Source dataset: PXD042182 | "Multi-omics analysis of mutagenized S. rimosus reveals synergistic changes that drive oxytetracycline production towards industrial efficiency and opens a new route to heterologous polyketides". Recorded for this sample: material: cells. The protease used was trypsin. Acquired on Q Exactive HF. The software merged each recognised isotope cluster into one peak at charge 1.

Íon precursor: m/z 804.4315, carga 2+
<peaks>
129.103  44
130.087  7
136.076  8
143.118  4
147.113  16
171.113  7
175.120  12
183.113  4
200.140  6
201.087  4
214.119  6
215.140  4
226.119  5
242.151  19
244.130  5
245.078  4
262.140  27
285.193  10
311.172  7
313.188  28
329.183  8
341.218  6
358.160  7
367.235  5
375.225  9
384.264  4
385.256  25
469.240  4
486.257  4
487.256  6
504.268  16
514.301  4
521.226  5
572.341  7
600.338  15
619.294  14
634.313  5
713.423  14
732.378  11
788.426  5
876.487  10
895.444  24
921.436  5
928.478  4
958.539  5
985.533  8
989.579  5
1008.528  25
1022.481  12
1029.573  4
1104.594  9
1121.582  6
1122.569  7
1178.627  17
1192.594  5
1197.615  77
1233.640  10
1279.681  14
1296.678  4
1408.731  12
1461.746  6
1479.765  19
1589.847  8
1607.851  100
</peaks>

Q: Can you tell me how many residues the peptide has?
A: Peptide length = 14 residues.

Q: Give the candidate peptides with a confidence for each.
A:
  KAETGIIYIDEIDK	99%

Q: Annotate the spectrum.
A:
| m/z | ion |
|---|---|
| 129.103 | y_1-H2O |
| 130.087 | y_1-NH3 |
| 136.076 | imm(Y) |
| 143.118 | internal-GI-CO |
| 147.113 | y_1 |
| 171.113 | internal-GI |
| 183.113 | b_2-NH3 |
| 200.140 | b_2 |
| 201.087 | internal-AE |
| 244.130 | y_2-H2O |
| 245.078 | internal-DE |
| 262.140 | y_2 |
| 311.172 | b_3-H2O |
| 329.183 | b_3 |
| 358.160 | internal-IDE |
| 375.225 | y_3 |
| 469.240 | b_5-H2O |
| 486.257 | y_4-H2O |
| 487.256 | b_5 |
| 504.268 | y_4 |
| 521.226 | internal-YIDE |
| 572.341 | a_6 |
| 600.338 | b_6 |
| 619.294 | y_5 |
| 713.423 | b_7 |
| 732.378 | y_6 |
| 876.487 | b_8 |
| 895.444 | y_7 |
| 989.579 | b_9 |
| 1008.528 | y_8 |
| 1104.594 | b_10 |
| 1178.627 | y_10 |
| 1233.640 | b_11 |
| 1279.681 | y_11 |
| 1408.731 | y_12 |
| 1461.746 | b_13 |
| 1479.765 | y_13 |
| 1607.851 | prec |

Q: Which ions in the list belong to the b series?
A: b2, b3, b5, b6, b7, b8, b9, b10, b11 and b13.

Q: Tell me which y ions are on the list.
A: y1, y2, y3, y4, y5, y6, y7, y8, y10, y11, y12 and y13.